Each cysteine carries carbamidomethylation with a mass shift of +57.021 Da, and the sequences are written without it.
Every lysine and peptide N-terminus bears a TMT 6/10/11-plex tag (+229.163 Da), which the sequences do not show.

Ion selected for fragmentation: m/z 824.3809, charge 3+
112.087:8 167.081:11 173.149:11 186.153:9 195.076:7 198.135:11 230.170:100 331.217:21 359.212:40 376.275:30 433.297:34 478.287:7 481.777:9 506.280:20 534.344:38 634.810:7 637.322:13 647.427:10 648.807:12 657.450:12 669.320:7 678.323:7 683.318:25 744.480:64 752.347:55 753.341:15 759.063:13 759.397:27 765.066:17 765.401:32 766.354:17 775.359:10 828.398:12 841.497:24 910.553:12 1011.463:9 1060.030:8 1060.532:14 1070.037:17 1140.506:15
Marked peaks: 112.087: Imm-R-NH3, 230.170: tag ion, 331.217: a1, 359.212: b1, 376.275: y1, 433.297: y2, 478.287: a2, 506.280: b2, 534.344: y3, 637.322: b3, 647.427: y4, 648.807: b9++, 683.318: b10-H3PO4++, 744.480: y5, 752.347: b4, 910.553: y7-H3PO4, 1011.463: b7, 1140.506: b8
Interpretation: EFMDTTGERS(+79.97)PS(+79.97)PLTGK 0.99
Mods: phosphorylation on S10 and phosphorylation on S12
Formula: C94[13C]8H167N23[15N]2O39P2S
Theoretical neutral mass: 2470.1258 Da
Error: -2.0 ppm
Explained intensity: 63%
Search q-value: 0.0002
Source protein: Signal-induced proliferation-associated 1-like protein 2 (SIPA1L2, Q9P2F8)
Organism: Homo sapiens

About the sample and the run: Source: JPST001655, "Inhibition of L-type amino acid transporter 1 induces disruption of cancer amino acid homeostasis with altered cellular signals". The sample was sourced from Homo sapiens. Experimental condition: material: biliary tract cancer cells; strain: KKU-100; time: 15 min; extract: Fe(III)-IMAC phosphopeptide enrichment. Digested with trypsin. Mass spectrometer used: Q Exactive.